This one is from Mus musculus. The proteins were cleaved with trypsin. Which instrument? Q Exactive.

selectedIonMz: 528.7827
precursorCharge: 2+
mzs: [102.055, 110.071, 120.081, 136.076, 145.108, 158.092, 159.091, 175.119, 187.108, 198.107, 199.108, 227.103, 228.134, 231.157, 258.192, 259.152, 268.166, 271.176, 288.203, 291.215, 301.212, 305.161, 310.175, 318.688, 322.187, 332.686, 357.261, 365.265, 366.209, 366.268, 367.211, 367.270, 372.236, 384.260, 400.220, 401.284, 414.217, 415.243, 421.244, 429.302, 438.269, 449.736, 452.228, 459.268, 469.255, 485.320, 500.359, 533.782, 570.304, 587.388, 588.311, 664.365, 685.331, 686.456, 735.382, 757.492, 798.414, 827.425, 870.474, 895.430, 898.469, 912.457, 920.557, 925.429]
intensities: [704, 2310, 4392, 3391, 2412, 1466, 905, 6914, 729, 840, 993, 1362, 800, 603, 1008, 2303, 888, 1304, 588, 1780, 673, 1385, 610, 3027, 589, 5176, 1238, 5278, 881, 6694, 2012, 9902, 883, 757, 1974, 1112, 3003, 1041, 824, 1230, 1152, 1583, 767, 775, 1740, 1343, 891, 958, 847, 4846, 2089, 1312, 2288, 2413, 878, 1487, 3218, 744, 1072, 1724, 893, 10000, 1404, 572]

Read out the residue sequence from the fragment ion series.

The neutral mass is 1055.551 Da for the 2+ precursor at m/z 528.7827.

y-ion series, C-terminus onward, starting at 19.018 (water plus a proton):
y1 175.119: +156.101 = R
y2 322.187: +147.068 = F
y3 469.255: +147.068 = F
y5 685.331: +216.076 = perhaps D + T, or E + S (order unknown)
y6 798.414: +113.083 = L/I
Delta (MH+ - last y): 258.14 = N with the terminal +144.10

b-ion ladder, read starting at the N-terminus, from a single proton (1.007):
b1 259.152: +258.145 = N with the terminal +144.10
b2 372.236: +113.084 = L/I
b3 459.268: +87.032 = S
b4 588.311: +129.043 = E
b5 735.382: +147.071 = F
The last b ion falls 303.17 short of MH+ minus water, which corresponds to perhaps F + R (order unknown)

The peptide [+144.1021]-NLSEFFR is the match, with a theoretical mass of 1055.552 Da. The ladders do not distinguish L from I.

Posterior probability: 99%
Annotated peaks: 175.119 y_1; 120.081 Imm-F; 798.414 y_6; 145.108 intact tag; 259.152 b_1; 685.331 y_5; 588.311 b_4; 469.255 y_3; 158.092 y_1-17; 305.161 y_2-17; 372.236 b_2; 735.382 b_5; 570.304 b_4-18; 459.268 b_3; 452.228 y_3-17; 102.055 Imm-E; 231.157 a_1; 322.187 y_2